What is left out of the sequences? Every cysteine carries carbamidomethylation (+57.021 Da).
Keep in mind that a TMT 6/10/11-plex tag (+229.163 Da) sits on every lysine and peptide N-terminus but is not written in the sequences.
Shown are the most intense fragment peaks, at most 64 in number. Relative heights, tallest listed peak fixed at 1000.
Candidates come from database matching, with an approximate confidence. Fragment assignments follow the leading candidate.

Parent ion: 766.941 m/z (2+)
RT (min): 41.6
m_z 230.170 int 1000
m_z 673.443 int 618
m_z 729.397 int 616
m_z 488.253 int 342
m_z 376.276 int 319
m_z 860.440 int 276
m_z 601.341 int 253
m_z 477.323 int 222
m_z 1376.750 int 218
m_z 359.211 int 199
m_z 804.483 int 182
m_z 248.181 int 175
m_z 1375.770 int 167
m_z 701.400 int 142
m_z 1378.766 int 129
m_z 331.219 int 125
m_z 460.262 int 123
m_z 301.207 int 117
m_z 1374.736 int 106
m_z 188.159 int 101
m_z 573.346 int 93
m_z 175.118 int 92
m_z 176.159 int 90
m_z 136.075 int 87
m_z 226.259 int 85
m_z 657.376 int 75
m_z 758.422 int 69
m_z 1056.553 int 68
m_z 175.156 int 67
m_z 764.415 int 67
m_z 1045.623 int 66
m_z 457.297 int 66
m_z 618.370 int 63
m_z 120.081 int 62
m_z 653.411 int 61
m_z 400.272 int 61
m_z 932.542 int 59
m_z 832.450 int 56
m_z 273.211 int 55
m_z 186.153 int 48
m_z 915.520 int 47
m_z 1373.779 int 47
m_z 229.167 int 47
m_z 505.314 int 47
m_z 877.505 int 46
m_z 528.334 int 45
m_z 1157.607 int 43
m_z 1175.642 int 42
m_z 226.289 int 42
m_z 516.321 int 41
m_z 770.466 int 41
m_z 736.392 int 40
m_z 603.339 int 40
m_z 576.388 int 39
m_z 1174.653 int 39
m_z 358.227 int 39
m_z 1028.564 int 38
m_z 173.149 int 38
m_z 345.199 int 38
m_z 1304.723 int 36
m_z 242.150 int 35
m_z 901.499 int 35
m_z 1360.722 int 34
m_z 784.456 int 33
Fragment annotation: {"376.276": "y1 +K", "477.323": "y2 +T", "576.388": "y3 +V", "673.443": "y4 +P", "804.483": "y5 +M", "932.542": "y6 +Q", "1045.623": "y7 +L", "1174.653": "y8 +E", "359.211": "b1 +E", "488.253": "b2 +E", "601.341": "b3 +L", "729.397": "b4 +Q", "860.440": "b5 +M", "1056.553": "b7 +PV", "1157.607": "b8 +T", "915.520": "y6-NH3", "331.219": "a1", "460.262": "a2", "573.346": "a3", "701.400": "a4", "1028.564": "a7", "758.422": "precursor-NH3²⁺", "242.150": "int. LQ", "230.170": "cleaved tag"}
Match: EELQMPVTK, probability 0.99
Elemental formula: C62[13C]8H119N13[15N]2O20S | Bond coverage: 8 of 8 | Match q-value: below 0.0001 | Source protein: Katanin p60 ATPase-containing subunit A-like 1 (KATNAL1, Q9BW62) | Protein's organism: Homo sapiens | Order not shown by the fragments: none

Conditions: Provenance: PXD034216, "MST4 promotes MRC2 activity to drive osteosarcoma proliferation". The origin of the sample is Homo sapiens. Sample details: strain: SaOS-2; material: osteosarcoma cells; tmt mix: MST4 overexpression and empty vector control, three replicates each. The protease here was trypsin. Mass spectrometer Orbitrap Fusion, fragmentation HCD.